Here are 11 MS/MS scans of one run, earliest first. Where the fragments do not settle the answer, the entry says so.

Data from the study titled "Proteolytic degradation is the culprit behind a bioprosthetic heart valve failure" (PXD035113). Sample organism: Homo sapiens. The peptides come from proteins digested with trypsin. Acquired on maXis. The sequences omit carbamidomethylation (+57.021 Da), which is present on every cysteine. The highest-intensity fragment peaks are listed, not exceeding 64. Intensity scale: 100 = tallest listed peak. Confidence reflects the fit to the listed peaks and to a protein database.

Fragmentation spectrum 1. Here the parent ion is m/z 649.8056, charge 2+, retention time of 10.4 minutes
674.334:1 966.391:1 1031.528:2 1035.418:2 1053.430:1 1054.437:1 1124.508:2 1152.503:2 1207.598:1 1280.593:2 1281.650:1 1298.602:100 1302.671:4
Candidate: YCRDEIESVK - fairly high, 90%
Calculated monoisotopic mass: 1297.5973 Da
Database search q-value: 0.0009
Protein match: Integrin beta-3 (ITGB3, P05106)
Residues: 660-669
Residues the ladder does not order: Y1-E7
Annotated peaks: b7 at 966.391 | b8 at 1053.430 | b9 at 1152.503 | b8-H2O at 1035.418 | a9 at 1124.508 | parent at 1298.602 | b8 M+1 at 1054.437

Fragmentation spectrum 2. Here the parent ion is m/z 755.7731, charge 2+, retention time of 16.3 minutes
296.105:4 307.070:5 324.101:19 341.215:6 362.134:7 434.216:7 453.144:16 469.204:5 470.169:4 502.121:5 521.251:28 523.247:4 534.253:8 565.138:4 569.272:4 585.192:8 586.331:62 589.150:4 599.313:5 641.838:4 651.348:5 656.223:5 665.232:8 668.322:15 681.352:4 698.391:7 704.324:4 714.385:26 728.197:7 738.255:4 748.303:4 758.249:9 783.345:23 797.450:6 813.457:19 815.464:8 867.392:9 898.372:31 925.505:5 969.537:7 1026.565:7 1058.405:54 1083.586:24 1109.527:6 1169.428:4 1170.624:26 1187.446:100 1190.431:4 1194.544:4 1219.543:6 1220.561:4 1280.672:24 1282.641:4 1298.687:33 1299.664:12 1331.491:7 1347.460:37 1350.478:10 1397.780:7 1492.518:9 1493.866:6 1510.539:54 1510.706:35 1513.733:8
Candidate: YCECDDFSCVR - high, 99%
Calculated monoisotopic mass: 1509.5323 Da
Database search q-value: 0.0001
Protein match: Integrin beta-3 (ITGB3, P05106)
Residues: 546-556
Residues the ladder does not order: C9-R11
Annotated peaks: y3 at 434.216 | y4 at 521.251 | y5 at 668.322 | y6 at 783.345 | y7 at 898.372 | y8 at 1058.405 | y9 at 1187.446 | y10 at 1347.460 | b2 at 324.101 | b3 at 453.144 | b5 at 728.197 | y9-H2O at 1169.428 | y10-H2O++ at 665.232 | a2 at 296.105 | parent at 1510.539 | internal-CECD at 565.138

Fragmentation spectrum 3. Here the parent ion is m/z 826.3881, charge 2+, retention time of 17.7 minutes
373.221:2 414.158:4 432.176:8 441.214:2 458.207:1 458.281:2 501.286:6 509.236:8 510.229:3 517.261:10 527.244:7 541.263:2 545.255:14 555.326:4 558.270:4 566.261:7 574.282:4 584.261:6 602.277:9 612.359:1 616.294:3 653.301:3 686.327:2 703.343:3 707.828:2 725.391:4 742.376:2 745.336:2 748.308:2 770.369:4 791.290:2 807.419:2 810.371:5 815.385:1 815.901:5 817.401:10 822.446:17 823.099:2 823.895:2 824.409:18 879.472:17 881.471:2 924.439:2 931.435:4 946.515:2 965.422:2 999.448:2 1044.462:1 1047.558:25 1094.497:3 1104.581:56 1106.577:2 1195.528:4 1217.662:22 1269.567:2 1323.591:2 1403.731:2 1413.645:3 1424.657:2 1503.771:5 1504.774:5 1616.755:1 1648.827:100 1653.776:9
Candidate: QVTQTYWEDQPTR - fairly high, 90%
Calculated monoisotopic mass: 1650.7638 Da
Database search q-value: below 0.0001
Protein match: Thrombospondin-2 (THBS2, P35442)
Residues: 1044-1056
Residues the ladder does not order: Q1-V2, P11-R13
Annotated peaks: y3 at 373.221 | y4 at 501.286 | y5 at 616.294 | y6 at 745.336 | y7 at 931.435 | y8 at 1094.497 | y9 at 1195.528 | y10 at 1323.591 | y11 at 1424.657 | y10-H2O++ at 653.301 | b5-NH3 at 541.263 | b6-H2O at 703.343

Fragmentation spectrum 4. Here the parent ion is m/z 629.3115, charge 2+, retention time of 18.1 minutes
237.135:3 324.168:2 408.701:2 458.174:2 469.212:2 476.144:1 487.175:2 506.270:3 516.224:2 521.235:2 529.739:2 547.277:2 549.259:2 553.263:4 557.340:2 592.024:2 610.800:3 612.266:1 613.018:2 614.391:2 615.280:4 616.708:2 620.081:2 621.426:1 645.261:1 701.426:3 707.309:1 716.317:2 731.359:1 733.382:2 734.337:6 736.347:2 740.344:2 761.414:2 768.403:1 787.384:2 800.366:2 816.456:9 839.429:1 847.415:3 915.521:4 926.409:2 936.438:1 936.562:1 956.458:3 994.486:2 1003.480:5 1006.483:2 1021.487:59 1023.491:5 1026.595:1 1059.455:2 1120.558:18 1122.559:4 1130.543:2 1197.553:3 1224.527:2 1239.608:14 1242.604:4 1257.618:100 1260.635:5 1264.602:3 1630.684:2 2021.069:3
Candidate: HVSSLWNCVR - high, 99%
Calculated monoisotopic mass: 1256.6084 Da
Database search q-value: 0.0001
Protein match: EMILIN-2 (EMILIN2, Q9BXX0)
Residues: 733-742
Residues the ladder does not order: W6-R10
Annotated peaks: y5 at 734.337 | y6 at 847.415 | y8 at 1021.487 | y9 at 1120.558 | b2 at 237.135 | b3 at 324.168 | y8-H2O at 1003.480 | b5-H2O at 506.270 | parent at 1257.618

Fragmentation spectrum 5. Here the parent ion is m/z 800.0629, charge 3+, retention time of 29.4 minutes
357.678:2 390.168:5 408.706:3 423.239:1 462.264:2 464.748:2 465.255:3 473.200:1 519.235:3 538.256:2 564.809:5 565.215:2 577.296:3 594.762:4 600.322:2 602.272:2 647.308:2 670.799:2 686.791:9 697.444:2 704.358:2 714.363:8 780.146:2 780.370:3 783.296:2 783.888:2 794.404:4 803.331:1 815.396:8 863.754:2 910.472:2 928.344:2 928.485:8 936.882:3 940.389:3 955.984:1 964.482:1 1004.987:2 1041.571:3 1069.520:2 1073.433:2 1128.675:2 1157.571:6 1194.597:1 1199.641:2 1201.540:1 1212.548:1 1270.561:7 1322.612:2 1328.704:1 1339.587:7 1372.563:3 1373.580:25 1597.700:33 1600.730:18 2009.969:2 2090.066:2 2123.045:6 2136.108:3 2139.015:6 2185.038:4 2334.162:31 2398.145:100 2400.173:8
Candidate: M(+15.99)LEEIM(+15.99)KYEASILTHDSSIR - high, 99%
Calculated monoisotopic mass: 2397.1556 Da
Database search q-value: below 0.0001
Protein match: Fibrinogen gamma chain (FGG, P02679)
Residues: 115-134
Residues the ladder does not order: M1-L2, E4-Y8, S17-R20
Annotated peaks: y4 at 462.264 | y5 at 577.296 | y6 at 714.363 | y6++ at 357.678 | y7 at 815.396 | y8 at 928.485 | y8++ at 464.748 | y9 at 1041.571 | y10++ at 564.809 | y11 at 1199.641 | y11++ at 600.322 | y12 at 1328.704 | y17++ at 1004.987 | y18++ at 1069.520 | b3 at 390.168 | b10 at 1270.561 | y8-H2O at 910.472 | b11-H2O at 1339.587 | b11-NH3++ at 670.799 | b13-NH3++ at 783.888

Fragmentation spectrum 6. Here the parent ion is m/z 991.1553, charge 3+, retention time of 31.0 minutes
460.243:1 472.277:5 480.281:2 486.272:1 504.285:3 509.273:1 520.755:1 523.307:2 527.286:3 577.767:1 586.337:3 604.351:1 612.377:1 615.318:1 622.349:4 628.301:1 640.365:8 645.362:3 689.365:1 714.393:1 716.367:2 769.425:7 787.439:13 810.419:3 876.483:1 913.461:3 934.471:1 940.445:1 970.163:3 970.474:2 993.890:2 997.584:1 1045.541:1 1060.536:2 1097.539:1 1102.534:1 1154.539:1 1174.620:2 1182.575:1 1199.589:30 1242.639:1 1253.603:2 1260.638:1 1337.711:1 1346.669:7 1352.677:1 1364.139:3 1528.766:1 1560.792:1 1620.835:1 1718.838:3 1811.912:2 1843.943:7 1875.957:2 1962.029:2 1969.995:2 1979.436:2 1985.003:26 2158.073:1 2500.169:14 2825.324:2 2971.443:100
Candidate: DTLM(+15.99)ISRTPEVTCVVVDVSHEDPEVK - fairly high, 90%
Calculated monoisotopic mass: 2970.4314 Da
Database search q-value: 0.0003
Residues the ladder does not order: D1-T8, P9-E10, V11-V14, D17-V18, S19-D22, P23-V25
Annotated peaks: y4 at 472.277 | y8 at 940.445 | y10 at 1154.539 | y10++ at 577.767 | y11 at 1253.603 | y12 at 1352.677 | y16 at 1811.912 | b8 at 934.471 | b15 at 1718.838 | b22 at 2500.169 | b25 at 2825.324 | y21-H2O++ at 1182.575 | b7-CH4SO at 769.425 | parent at 2971.443

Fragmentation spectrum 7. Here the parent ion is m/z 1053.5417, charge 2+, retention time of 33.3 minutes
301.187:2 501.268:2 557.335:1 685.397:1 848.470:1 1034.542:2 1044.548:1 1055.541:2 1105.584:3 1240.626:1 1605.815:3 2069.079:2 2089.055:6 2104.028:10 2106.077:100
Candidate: ASQSINTWLAWYQQKPGK - fairly high, 90%
Calculated monoisotopic mass: 2105.0694 Da
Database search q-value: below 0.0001
Protein match: Immunoglobulin kappa light chain (P0DOX7)
Residues: 25-42
Residues the ladder does not order: A1-L9, Q14-K15, P16-K18
Annotated peaks: y3 at 301.187 | y5 at 557.335 | y6 at 685.397 | y7 at 848.470 | y8 at 1034.542 | y9 at 1105.584 | b11-H2O at 1240.626 | parent-H2O++ at 1044.548 | parent at 2106.077

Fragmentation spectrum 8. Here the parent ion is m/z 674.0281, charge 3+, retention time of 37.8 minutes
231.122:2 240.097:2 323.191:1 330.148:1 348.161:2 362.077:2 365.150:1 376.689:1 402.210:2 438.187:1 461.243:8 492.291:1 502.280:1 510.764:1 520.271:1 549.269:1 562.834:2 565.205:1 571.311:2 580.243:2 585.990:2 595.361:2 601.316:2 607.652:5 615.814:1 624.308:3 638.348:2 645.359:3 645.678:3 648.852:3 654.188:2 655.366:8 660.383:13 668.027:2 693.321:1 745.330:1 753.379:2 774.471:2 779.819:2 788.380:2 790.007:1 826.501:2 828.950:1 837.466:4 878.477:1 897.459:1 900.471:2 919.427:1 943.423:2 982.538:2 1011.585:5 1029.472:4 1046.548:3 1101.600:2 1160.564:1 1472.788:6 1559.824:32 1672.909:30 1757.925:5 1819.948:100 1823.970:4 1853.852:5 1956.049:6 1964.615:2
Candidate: SLM(+15.99)LSYNAITHLPAGIFR - high, 99%
Calculated monoisotopic mass: 2019.0612 Da
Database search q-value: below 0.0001
Protein match: Carboxypeptidase N subunit 2 (CPN2, P22792)
Residues: 317-334
Residues the ladder does not order: S1-L2, N7-A8, T10-H11, P13-A14, G15-R18
Annotated peaks: y4 at 492.291 | y6 at 660.383 | y9 at 1011.585 | y10++ at 562.834 | y12++ at 655.366 | y13 at 1472.788 | y14 at 1559.824 | y15 at 1672.909 | y16 at 1819.948 | b3 at 348.161 | b4 at 461.243 | b11++ at 624.308 | b3-H2O at 330.148 | b6-H2O at 693.321 | b10-CH4SO at 1046.548 | parent-H2O+++ at 668.027

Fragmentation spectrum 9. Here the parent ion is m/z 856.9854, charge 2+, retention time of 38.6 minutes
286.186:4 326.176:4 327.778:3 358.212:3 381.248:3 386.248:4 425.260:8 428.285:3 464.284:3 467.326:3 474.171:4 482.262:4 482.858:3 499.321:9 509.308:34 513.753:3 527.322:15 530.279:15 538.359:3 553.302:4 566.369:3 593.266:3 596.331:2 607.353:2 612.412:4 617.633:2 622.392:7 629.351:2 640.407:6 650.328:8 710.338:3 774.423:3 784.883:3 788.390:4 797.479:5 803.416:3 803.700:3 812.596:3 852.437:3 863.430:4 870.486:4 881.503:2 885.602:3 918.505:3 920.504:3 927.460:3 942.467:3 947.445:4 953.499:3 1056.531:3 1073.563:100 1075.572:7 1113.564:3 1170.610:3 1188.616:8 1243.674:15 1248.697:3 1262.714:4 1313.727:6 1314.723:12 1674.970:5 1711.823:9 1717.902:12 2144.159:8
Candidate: AITIAGIPQSIIECVK - fairly high, 90%
Calculated monoisotopic mass: 1711.9542 Da
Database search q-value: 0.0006
Protein match: Poly(rC)-binding protein 2 (PCBP2, Q15366)
Residues: 145-160
Residues the ladder does not order: A1-I4, P8-K16
Annotated peaks: y9 at 1073.563 | y11 at 1243.674 | y12 at 1314.723 | b6 at 527.322 | b7 at 640.407 | y9-NH3 at 1056.531 | b4-H2O at 381.248 | b6-H2O at 509.308 | b7-H2O at 622.392 | a7 at 612.412

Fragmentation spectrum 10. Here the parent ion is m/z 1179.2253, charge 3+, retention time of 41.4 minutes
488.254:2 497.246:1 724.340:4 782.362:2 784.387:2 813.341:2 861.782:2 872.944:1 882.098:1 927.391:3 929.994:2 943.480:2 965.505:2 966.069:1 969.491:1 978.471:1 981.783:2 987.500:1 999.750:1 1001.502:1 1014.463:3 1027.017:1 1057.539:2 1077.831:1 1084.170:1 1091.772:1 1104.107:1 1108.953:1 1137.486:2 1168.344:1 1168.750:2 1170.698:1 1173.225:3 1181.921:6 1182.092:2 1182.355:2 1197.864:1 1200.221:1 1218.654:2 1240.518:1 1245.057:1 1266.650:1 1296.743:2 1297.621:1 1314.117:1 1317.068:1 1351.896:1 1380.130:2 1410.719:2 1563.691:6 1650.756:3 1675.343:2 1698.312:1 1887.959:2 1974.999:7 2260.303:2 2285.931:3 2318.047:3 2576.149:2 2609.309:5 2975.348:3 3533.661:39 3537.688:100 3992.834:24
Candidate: IGFGAFVDKPVSPYMYISPPEALENPCYDMK - low, 60%
Annotated peaks: y6 at 813.341 | y10 at 1240.518 | y13 at 1563.691 | y19 at 2318.047 | b12 at 1218.654 | b17++ at 943.480 | b24 at 2609.309 | b26++ at 1410.719 | b18-NH3++ at 978.471 | b19-NH3++ at 1027.017 | parent-H2O+++ at 1173.225

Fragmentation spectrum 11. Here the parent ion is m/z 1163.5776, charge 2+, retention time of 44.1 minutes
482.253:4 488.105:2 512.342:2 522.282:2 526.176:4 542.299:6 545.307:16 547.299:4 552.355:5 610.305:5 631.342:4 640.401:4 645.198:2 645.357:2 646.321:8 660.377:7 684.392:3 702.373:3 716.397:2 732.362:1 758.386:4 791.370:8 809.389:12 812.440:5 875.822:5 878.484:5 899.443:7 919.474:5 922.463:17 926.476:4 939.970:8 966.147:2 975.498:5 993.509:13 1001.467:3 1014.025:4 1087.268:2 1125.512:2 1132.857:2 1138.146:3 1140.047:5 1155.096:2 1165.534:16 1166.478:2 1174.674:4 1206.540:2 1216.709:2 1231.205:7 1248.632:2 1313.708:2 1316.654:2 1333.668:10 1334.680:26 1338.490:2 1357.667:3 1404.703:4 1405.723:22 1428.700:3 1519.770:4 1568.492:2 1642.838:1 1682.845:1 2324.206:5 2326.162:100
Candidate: MLTATQYIAPLMANFDPSVSR - fairly high, 90%
Calculated monoisotopic mass: 2325.1497 Da
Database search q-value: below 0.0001
Protein match: Plexin domain-containing protein 2 (PLXDC2, Q6UX71)
Residues: 192-212
Residues the ladder does not order: M1-Q6, P10-M12, F15-D16, P17-R21
Annotated peaks: y5 at 545.307 | y12 at 1333.668 | y13 at 1404.703 | b6 at 646.321 | b7 at 809.389 | b8 at 922.463 | b9 at 993.509 | b12 at 1334.680 | b13 at 1405.723 | b14 at 1519.770 | b7-H2O at 791.370 | b9-H2O at 975.498 | b12-H2O at 1316.654 | parent at 2326.162